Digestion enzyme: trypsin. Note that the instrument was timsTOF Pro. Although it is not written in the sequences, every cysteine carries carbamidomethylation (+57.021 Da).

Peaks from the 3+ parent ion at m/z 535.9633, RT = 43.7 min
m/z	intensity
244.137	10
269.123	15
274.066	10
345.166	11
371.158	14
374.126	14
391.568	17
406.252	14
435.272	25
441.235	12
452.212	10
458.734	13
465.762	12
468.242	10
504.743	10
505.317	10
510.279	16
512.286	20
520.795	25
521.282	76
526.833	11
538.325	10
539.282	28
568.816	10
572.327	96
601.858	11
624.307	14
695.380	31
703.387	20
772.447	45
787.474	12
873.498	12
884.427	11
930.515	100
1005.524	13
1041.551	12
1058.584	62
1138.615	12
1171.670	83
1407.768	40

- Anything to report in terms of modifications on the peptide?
  No modification to report.

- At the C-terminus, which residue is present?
  Arginine, R.

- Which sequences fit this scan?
  SLSFIQGTTVHFLR (confidence 99%)

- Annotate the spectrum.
  435.272: y3
465.762: y8^2
520.795: y9-H2O^2
521.282: y9-NH3^2
572.327: y4
703.387: y12^2
772.447: y6
873.498: y7
930.515: y8
1041.551: y9-NH3
1058.584: y9
1171.670: y10

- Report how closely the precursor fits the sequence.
  The theoretical value, m/z 535.9631, yields a relative error of +0.4 ppm.

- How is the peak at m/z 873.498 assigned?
  It is y7 at m/z 873.498: the last 7 residues (TTVHFLR), charge 1+.

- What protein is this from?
  ATP-binding cassette, subfamily B (SAMN05444388_11398, A0A1M5UCF9), residues 247 to 260; the same sequence is also encoded elsewhere (other genes: 1).